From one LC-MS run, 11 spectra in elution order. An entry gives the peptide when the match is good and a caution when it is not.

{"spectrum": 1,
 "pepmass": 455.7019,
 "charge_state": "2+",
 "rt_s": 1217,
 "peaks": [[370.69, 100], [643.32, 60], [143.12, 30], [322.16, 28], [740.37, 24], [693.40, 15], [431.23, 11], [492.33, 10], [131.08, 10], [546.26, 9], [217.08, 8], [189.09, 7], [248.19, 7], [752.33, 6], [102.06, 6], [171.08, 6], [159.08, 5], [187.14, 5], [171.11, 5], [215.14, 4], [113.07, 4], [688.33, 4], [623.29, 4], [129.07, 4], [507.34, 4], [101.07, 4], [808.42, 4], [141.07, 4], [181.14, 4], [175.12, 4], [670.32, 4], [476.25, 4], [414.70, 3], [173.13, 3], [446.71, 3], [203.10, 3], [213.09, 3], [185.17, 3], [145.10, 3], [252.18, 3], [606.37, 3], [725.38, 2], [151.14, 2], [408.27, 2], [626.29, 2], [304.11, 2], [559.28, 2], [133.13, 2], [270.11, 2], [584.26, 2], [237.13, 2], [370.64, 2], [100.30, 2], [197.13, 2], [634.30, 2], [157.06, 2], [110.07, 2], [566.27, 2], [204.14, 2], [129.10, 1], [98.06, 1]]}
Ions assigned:
- a2, 131.08
- y2, 248.19
- y5, 752.33
- E immonium, 102.06
- b2, 159.08
- y5-CH4SO, 688.33
- y4, 623.29
- b2-H2O, 141.07
- y3, 476.25
- y1, 151.14
- y4-CH4SO, 559.28
- y1-H2O, 133.13
- b3-H2O, 270.11
Likeliest peptide: GTEM[+15.9949]C[+125.0477]PK[+4.0251] (prob. 90%)
Protein's organism: Homo sapiens

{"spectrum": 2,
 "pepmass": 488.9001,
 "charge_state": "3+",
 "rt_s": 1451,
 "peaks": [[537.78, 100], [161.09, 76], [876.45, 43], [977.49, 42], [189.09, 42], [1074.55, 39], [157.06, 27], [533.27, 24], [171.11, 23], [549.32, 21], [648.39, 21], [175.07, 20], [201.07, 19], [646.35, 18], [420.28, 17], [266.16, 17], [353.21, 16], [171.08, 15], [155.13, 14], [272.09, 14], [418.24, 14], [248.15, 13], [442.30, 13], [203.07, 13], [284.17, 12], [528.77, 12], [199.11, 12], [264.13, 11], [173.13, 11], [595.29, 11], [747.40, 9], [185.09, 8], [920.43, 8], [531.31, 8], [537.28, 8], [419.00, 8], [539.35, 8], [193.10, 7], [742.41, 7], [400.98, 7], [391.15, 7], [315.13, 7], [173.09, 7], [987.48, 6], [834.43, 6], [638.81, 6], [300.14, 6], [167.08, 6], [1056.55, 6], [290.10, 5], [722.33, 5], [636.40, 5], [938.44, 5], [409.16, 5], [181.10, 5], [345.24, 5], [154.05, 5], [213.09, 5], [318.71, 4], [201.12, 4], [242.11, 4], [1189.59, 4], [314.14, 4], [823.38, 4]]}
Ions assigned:
- y8^2+, 537.78
- a2, 161.09
- y6, 876.45
- y7, 977.49
- b2, 189.09
- y8, 1074.55
- internal-SS-H2O, 157.06
- internal-PT-CO, 171.11
- y4, 549.32
- y5, 648.39
- internal-SS, 175.07
- y3, 420.28
- y2-H2O, 266.16
- b2-H2O, 171.08
- y1, 155.13
- internal-SSD-H2O, 272.09
- internal-SD, 203.07
- y2, 284.17
- y8-H2O^2+, 528.77
- internal-PT, 199.11
- y9^2+, 595.29
- internal-DP-CO, 185.09
- y4-H2O, 531.31
- b4, 391.15
- y10^2+, 638.81
- y8-H2O, 1056.55
- internal-SSD, 290.10
- internal-PT-H2O, 181.10
- internal-DP, 213.09
- internal-DPT, 314.14
Likeliest peptide: TSSDPTC[+125.0477]VEK[+8.0142]EK[+8.0142] (prob. 90%)
Protein's organism: Homo sapiens

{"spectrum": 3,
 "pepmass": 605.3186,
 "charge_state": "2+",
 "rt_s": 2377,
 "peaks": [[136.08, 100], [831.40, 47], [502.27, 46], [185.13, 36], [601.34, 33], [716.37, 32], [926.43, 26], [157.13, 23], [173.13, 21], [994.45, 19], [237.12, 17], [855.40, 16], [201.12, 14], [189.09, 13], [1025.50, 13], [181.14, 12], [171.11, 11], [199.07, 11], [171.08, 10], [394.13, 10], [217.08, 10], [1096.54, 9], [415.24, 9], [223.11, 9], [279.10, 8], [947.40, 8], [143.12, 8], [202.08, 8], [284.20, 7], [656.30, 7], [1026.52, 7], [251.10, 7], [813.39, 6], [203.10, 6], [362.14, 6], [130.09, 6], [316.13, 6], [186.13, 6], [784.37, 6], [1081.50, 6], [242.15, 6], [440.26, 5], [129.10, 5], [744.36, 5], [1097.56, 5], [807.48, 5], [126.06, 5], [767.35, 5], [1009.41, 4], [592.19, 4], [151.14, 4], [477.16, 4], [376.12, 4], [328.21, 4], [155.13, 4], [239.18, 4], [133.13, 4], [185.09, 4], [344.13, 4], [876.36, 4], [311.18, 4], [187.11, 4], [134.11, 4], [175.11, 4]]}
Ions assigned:
- Y immonium, 136.08
- b2, 185.13
- y7, 926.43
- a2, 157.13
- y6, 855.40
- y8, 1025.50
- y9, 1096.54
- b3, 284.20
- y4, 656.30
- y5, 784.37
- y1, 151.14
- y1-H2O, 133.13
- y1-NH3, 134.11
Likeliest peptide: IAVAAQNC[+125.0477]YK[+4.0251] (prob. 90%)
Protein's organism: Homo sapiens

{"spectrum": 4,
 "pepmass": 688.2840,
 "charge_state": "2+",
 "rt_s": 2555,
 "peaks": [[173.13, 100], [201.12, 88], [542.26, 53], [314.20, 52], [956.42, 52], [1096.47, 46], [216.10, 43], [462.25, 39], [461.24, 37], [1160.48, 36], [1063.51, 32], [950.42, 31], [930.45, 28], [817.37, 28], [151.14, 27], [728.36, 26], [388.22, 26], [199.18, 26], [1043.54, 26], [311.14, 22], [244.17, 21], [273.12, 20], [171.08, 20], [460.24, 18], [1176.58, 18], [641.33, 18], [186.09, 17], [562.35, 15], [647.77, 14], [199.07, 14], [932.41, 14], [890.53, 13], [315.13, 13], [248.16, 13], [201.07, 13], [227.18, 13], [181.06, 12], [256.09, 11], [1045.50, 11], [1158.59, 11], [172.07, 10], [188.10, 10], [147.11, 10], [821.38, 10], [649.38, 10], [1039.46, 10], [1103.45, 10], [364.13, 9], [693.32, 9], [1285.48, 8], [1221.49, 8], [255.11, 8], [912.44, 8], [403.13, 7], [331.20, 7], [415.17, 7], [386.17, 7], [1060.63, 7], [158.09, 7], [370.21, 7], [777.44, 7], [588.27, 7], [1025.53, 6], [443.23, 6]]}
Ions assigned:
- y3, 542.26
- y2, 314.20
- y6, 956.42
- y8-CH4SO, 1096.47
- b2, 216.10
- y8, 1160.48
- y1, 151.14
- y5, 728.36
- b3, 273.12
- y4, 641.33
- b2-NH3, 199.07
- b3-NH3, 256.09
- a2, 188.10
- y7-CH4SO, 1039.46
- y7, 1103.45
- b3-H2O, 255.11
- b4-NH3, 403.13
- internal-C[+125.0477]SV, 415.17
Likeliest peptide: TNGM[+15.9949]C[+125.0477]SVC[+125.0477]YK[+4.0251] (prob. 90%)

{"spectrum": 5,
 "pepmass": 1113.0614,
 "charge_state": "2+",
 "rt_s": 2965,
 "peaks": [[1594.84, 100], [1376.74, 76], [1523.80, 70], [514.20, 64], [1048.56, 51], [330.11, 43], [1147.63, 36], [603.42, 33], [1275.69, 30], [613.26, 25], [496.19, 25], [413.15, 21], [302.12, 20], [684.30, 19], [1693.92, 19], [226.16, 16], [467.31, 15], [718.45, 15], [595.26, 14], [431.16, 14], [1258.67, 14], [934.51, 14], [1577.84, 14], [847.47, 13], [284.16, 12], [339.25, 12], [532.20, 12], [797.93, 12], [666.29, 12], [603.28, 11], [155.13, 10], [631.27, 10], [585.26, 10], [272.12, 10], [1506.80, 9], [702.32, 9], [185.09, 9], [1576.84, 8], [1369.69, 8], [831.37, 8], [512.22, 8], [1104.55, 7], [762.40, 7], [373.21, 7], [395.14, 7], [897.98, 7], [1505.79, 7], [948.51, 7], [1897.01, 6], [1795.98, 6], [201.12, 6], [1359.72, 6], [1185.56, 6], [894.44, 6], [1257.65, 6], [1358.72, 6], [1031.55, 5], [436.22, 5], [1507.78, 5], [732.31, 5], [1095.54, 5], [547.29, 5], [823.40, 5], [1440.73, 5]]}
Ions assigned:
- y15, 1594.84
- y13, 1376.74
- y14, 1523.80
- b4-H2O, 514.20
- y10, 1048.56
- b2, 330.11
- y11, 1147.63
- y6, 603.42
- y12, 1275.69
- b5-H2O, 613.26
- b3-H2O, 413.15
- a2, 302.12
- b6-H2O, 684.30
- y16, 1693.92
- y2, 226.16
- y5, 467.31
- y7, 718.45
- b3, 431.16
- y12-NH3, 1258.67
- y9, 934.51
- y15-H2O isotope, 1577.84
- y3, 339.25
- b4, 532.20
- y15^2+, 797.93
- a5, 603.28
- y1, 155.13
- b5, 631.27
- y14-H2O isotope, 1506.80
- b6, 702.32
- y15-H2O, 1576.84
- b7-H2O, 831.37
- precursor-NH3^2+, 1104.55
- y14^2+, 762.40
- internal-TTVA, 373.21
- y17^2+, 897.98
- y14-H2O, 1505.79
- y18^2+, 948.51
- internal-TV, 201.12
- y13-NH3, 1359.72
- y13-H2O, 1358.72
- y10-NH3, 1031.55
Likeliest peptide: TC[+125.0477]TTVAFTQVNSEDK[+8.0142]GALAK[+8.0142] (prob. 90%)
Protein's organism: Homo sapiens

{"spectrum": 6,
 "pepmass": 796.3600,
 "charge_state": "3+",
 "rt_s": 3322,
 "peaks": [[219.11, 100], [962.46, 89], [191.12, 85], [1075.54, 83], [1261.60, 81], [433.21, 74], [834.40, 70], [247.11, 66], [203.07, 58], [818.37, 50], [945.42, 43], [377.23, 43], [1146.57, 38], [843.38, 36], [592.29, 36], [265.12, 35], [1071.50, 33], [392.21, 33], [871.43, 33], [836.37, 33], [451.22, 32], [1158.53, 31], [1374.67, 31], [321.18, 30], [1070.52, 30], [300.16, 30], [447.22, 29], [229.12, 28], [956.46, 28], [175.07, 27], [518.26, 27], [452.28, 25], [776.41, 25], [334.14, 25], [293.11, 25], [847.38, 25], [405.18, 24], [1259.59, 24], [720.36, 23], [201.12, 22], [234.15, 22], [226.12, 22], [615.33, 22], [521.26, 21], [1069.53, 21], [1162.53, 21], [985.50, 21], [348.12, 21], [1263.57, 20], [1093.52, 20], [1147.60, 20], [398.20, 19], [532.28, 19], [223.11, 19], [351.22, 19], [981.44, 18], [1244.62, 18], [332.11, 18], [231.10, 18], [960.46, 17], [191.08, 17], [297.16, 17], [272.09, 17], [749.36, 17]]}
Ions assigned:
- b8-H2O, 818.37
- y6, 843.38
- y8, 1071.50
- b8, 836.37
- y9, 1158.53
- y7, 956.46
- y10, 1259.59
- y5, 615.33
- b4, 398.20
- y3, 351.22
- b9-H2O, 981.44
- b7, 749.36
Likeliest peptide: TPQASTYSYETSDLC[+125.0477]YTAEK[+4.0251] (prob. 90%)
Protein's organism: Homo sapiens

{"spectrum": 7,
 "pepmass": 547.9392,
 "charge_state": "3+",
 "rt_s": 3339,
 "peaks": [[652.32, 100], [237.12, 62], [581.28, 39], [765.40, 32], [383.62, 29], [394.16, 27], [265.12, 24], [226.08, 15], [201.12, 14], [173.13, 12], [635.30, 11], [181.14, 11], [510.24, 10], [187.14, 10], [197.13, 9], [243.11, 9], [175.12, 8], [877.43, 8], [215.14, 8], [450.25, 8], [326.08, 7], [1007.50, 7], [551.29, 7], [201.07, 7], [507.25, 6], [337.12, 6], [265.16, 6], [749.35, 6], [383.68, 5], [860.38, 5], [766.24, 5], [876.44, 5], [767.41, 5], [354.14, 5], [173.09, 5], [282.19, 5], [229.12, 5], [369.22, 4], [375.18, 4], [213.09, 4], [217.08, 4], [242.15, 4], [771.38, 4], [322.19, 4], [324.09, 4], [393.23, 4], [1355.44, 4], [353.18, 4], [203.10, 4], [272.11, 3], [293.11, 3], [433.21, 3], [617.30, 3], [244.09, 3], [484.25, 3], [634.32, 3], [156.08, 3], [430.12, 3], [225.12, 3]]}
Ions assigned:
- y5, 652.32
- a2, 237.12
- y4, 581.28
- y6, 765.40
- b3, 394.16
- b2, 265.12
- b5, 635.30
- y1, 181.14
- y3, 510.24
- internal-QN, 243.11
- y8, 1007.50
- b4, 507.25
- y2-NH3, 265.16
- b6, 749.35
- b7-NH3, 860.38
- y7-NH3, 876.44
- y2, 282.19
- internal-LQ, 242.15
- internal-YE, 293.11
- b5-H2O, 617.30
- internal-LQNQ, 484.25
Likeliest peptide: TYELQNQLAAC[+125.0477]TR[+6.0201] (prob. 90%)
Protein's organism: Homo sapiens

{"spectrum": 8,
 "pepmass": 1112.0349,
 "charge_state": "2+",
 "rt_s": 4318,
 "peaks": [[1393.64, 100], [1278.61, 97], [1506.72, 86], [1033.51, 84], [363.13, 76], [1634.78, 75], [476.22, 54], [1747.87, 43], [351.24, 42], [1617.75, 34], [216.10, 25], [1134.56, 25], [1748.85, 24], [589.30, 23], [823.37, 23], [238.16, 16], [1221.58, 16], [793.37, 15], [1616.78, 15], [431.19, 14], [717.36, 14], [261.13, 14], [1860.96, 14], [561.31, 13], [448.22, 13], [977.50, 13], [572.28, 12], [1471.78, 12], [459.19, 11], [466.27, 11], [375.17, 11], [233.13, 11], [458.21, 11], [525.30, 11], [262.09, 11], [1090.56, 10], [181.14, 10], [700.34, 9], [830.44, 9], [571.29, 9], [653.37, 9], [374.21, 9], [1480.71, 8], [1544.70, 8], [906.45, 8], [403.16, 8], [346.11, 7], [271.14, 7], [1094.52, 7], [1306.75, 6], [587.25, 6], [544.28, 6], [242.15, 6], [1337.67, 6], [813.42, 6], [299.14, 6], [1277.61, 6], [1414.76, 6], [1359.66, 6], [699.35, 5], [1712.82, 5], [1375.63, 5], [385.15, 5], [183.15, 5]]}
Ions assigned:
- y12, 1393.64
- y11, 1278.61
- y13, 1506.72
- y8, 1033.51
- b3, 363.13
- y14, 1634.78
- b4, 476.22
- y15, 1747.87
- y3, 351.24
- y14-NH3, 1617.75
- b2, 216.10
- y9, 1134.56
- b5, 589.30
- y6, 823.37
- y2, 238.16
- y10, 1221.58
- y14-H2O, 1616.78
- b6, 717.36
- internal-M[+15.9949]L, 261.13
- y16, 1860.96
- a5, 561.31
- a4, 448.22
- b5-NH3, 572.28
- b4-NH3, 459.19
- y4, 466.27
- internal-NM[+15.9949]L, 375.17
- internal-M[+15.9949]L-CO, 233.13
- b4-H2O, 458.21
- b5-CH4SO, 525.30
- internal-NM[+15.9949], 262.09
- y1, 181.14
- b6-NH3, 700.34
- b7, 830.44
- b5-H2O, 571.29
- internal-M[+15.9949]LL, 374.21
- b3-NH3, 346.11
- internal-LQ, 242.15
- b7-NH3, 813.42
- b3-CH4SO, 299.14
- b6-H2O, 699.35
- y12-H2O, 1375.63
Likeliest peptide: TNM[+15.9949]LLQLDGSTPIC[+125.0477]EDIGR[+6.0201] (prob. 90%)
Protein's organism: Homo sapiens

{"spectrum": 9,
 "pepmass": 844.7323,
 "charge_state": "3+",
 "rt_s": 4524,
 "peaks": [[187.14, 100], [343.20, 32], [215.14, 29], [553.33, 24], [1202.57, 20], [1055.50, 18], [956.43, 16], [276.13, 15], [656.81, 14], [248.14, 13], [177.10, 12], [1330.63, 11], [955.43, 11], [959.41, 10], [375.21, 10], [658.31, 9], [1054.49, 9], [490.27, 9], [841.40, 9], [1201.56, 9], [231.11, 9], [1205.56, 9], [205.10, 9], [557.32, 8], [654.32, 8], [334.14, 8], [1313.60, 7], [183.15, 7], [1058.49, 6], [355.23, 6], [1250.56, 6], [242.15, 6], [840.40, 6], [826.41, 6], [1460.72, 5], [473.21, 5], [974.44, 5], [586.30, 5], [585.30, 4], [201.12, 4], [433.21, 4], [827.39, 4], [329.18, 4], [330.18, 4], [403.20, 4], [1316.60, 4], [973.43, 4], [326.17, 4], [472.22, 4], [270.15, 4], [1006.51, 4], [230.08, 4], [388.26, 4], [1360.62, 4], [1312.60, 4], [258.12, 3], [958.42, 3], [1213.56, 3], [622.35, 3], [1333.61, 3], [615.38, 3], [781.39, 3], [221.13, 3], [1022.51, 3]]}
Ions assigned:
- a2, 177.10
- b2, 205.10
- b3, 334.14
- y9, 1250.56
- y6-NH3, 826.41
- y11, 1460.72
- b4, 433.21
- y7, 1006.51
- y3, 388.26
- y5, 615.38
Likeliest peptide: GFEVVYM[+15.9949]TEPIDEYC[+125.0477]VQQLK (prob. 75%)

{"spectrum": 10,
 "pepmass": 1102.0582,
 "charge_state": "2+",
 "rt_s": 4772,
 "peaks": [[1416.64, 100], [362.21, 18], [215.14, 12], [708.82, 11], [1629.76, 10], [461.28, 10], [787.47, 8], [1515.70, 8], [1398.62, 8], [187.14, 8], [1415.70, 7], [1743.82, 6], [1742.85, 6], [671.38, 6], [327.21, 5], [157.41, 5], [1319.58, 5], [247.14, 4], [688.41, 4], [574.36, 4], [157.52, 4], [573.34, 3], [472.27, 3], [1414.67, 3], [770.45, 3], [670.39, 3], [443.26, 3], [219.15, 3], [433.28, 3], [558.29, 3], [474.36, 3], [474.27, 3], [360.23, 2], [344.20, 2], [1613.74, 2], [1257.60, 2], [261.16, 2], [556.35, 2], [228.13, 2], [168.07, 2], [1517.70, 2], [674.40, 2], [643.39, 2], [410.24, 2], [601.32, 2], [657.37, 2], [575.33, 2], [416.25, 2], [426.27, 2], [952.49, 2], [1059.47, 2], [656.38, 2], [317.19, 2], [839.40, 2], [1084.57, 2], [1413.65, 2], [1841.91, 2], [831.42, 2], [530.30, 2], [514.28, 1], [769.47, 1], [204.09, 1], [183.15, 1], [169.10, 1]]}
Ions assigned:
- y11, 1416.64
- b3, 362.21
- b2, 215.14
- y11^2+, 708.82
- y13, 1629.76
- b4, 461.28
- b7, 787.47
- y12, 1515.70
- y11-H2O, 1398.62
- a2, 187.14
- y14, 1742.85
- b6-NH3, 671.38
- internal-VLN, 327.21
- y10, 1319.58
- internal-FV, 247.14
- b6, 688.41
- b5, 574.36
- y4, 472.27
- b7-NH3, 770.45
- b6-H2O, 670.39
- b4-H2O, 443.26
- internal-FV-CO, 219.15
- a4, 433.28
- internal-FVLN, 474.27
- internal-LFV, 360.23
- b3-H2O, 344.20
- internal-LF, 261.16
- b5-H2O, 556.35
- internal-LN, 228.13
- y5, 601.32
- internal-VLNV, 426.27
- y8, 1059.47
- y15, 1841.91
- y7, 831.42
- b7-H2O, 769.47
Likeliest peptide: TLFVLNVPPYC[+125.0477]TEESLSR[+10.0083] (prob. 90%)
Protein's organism: Homo sapiens

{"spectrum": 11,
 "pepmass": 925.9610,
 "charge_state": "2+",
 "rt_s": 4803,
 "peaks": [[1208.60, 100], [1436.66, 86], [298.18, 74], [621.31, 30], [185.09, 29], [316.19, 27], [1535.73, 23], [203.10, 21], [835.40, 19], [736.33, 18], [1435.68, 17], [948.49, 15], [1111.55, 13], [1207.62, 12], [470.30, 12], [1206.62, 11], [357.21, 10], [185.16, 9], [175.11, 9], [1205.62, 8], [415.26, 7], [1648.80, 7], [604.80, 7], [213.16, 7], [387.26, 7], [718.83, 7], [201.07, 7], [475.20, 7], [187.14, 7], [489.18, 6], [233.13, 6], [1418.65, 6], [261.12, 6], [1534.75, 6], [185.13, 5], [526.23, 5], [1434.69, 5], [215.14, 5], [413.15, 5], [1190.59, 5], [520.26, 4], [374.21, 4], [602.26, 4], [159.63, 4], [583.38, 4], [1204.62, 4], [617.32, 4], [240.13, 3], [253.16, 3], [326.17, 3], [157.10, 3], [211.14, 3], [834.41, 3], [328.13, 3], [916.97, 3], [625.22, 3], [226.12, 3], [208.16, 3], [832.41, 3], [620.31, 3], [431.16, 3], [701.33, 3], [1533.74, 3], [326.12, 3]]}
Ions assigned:
- y10, 1208.60
- y11, 1436.66
- b3-H2O, 298.18
- y5, 621.31
- b2-H2O, 185.09
- b3, 316.19
- y12, 1535.73
- b2, 203.10
- y7, 835.40
- y6, 736.33
- y8, 948.49
- y9, 1111.55
- internal-LV-CO, 185.16
- a2, 175.11
- b4, 415.26
- y13, 1648.80
- y10^2+, 604.80
- internal-LV, 213.16
- a4, 387.26
- y11^2+, 718.83
- internal-TL-CO, 187.14
- internal-C[+125.0477]PY, 489.18
- internal-PY-CO, 233.13
- y11-H2O, 1418.65
- internal-PY, 261.12
- y1, 185.13
- internal-TL, 215.14
- y10-H2O, 1190.59
- y4, 520.26
- internal-PYL, 374.21
- internal-C[+125.0477]PYL, 602.26
- internal-VC[+125.0477], 328.13
- internal-C[+125.0477]P, 326.12
Likeliest peptide: TTLVC[+125.0477]PYLVDTGMFR[+10.0083] (prob. 90%)
Protein's organism: Homo sapiens

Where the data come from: Taxon: Homo sapiens. Recorded for this sample: strain: HAP1; material: cells; dose: 5 µM; time: 4 hours; extract: diGly (ubiquitin remnant) peptide enrichment. Digestion: trypsin. The measurements used Q Exactive Plus as the mass spectrometer and HCD for fragmentation.